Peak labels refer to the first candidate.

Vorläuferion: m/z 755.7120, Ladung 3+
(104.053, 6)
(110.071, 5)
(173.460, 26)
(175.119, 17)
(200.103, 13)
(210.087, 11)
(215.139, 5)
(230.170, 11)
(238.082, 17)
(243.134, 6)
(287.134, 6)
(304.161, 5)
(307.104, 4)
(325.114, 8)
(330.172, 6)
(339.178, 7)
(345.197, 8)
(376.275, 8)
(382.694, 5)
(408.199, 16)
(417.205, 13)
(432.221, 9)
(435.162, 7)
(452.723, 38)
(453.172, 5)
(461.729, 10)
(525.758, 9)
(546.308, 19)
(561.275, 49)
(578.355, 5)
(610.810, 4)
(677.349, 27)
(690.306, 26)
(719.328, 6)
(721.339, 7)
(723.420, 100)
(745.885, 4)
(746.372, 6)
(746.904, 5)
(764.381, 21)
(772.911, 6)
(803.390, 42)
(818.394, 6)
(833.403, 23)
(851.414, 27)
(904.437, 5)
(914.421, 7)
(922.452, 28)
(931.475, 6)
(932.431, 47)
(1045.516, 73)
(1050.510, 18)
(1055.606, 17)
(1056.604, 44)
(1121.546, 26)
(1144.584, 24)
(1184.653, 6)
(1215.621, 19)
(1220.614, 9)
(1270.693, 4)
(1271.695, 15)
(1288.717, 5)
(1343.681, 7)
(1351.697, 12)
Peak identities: y1 +R 175.119 | y2 +E 304.161 | y3 +Q 432.221 | y5 +EE 690.306 | y6 +L 803.390 | y7 +E 932.431 | y8 +L 1045.516 | y9 +V 1144.584 | y10 +A 1215.621 | y11 +Q 1343.681 | b3 +[TMT6plex]-SQT 546.308 | b4 +M 677.349 | b5 +S 764.381 | b6 +S 851.414 | b7 +A 922.452 | b8 +Q 1050.510 | b9 +A 1121.546 | b10 +V 1220.614 | y2-17 287.134 | y7-18 914.421 | b5-18 746.372 | b6-18 833.403 | b7-18 904.437 | int. AQ 200.103 | int. LE-28 215.139 | int. LE 243.134 | imm(M) 104.053 | tag ion 230.170
Leading candidate: [TMT6plex]-SQTMSSAQAVLELEEQER, probability 99%
Formula: C90[13C]4H158N25[15N]O36S | From protein: RIB43A-like with coiled-coils protein 1 (RIBC1, Q8N443) | Precursor neutral mass: 2264.114 Da | Residues the ladder does not order: S1-T3

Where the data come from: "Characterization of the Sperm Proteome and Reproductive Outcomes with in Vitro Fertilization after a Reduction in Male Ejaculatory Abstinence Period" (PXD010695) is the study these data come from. This sample is of Homo sapiens origin. The sample: material: sperm from semen; clinical group: normal. The digestion used trypsin. MS instrument: Orbitrap Fusion | fragmentation: HCD.